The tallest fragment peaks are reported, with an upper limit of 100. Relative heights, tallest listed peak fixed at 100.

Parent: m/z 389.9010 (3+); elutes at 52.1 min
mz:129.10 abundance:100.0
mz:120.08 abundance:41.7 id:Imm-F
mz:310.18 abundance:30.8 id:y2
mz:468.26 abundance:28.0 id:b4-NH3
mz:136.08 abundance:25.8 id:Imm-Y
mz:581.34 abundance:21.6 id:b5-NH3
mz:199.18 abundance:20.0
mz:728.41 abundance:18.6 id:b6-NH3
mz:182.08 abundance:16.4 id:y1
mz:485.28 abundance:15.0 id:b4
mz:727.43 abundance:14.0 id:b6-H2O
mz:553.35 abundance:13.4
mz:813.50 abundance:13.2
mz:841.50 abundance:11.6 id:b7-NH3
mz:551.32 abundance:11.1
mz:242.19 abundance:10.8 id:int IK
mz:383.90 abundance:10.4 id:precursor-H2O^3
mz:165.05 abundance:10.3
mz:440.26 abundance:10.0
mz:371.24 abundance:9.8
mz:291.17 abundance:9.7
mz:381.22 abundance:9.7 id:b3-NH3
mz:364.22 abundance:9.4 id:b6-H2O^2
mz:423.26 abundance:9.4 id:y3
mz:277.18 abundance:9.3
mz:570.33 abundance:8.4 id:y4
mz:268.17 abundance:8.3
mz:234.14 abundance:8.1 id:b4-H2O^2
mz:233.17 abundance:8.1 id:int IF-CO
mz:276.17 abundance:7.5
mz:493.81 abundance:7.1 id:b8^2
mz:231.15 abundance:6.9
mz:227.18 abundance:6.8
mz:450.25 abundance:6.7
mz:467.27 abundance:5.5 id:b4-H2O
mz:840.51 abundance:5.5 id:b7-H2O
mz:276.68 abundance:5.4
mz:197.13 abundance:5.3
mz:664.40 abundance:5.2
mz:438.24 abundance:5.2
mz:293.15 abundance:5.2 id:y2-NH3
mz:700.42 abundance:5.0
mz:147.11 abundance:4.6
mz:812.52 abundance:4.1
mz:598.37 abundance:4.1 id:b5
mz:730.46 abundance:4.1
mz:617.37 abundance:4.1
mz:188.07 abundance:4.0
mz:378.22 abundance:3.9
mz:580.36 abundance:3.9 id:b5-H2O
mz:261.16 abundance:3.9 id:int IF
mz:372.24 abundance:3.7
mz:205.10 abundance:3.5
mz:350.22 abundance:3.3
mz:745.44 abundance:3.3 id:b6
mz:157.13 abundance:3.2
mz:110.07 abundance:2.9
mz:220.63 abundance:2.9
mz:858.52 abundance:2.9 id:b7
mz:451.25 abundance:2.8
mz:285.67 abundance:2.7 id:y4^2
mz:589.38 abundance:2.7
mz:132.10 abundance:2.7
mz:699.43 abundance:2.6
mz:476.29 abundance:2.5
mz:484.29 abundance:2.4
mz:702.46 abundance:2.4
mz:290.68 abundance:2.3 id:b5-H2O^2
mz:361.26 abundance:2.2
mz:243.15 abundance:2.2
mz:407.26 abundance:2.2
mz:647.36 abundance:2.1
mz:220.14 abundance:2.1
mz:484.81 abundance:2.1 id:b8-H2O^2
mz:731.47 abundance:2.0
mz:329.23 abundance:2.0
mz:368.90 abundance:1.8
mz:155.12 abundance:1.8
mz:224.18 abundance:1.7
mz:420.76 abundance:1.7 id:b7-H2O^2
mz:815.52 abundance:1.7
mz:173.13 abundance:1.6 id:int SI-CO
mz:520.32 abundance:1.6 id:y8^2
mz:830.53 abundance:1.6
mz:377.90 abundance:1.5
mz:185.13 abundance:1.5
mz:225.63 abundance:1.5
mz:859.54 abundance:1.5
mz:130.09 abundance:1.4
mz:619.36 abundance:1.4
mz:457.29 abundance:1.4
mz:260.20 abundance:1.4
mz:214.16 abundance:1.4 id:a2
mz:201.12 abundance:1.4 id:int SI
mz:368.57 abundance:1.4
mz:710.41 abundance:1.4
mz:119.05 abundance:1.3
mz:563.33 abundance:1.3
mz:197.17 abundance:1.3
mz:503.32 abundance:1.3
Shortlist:
1. QLRSIFIKY (confidence 99%)
Modifications: none
Molecular formula: C56H90N14O13
Calculated monoisotopic mass: 1166.6812 Da
Matched intensity: 49%
Bond coverage: 6 of 8
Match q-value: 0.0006
Protein: Proteasome assembly chaperone 2 (PSMG2, Q969U7)

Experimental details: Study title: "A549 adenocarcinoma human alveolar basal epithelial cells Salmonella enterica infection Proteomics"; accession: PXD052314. The study covers Escherichia coli and Homo sapiens. Recorded for this sample: strain: A549; material: cells. Enzyme: none (no digestion step). The measurements used Orbitrap Exploris 480 as the mass spectrometer and HCD for fragmentation.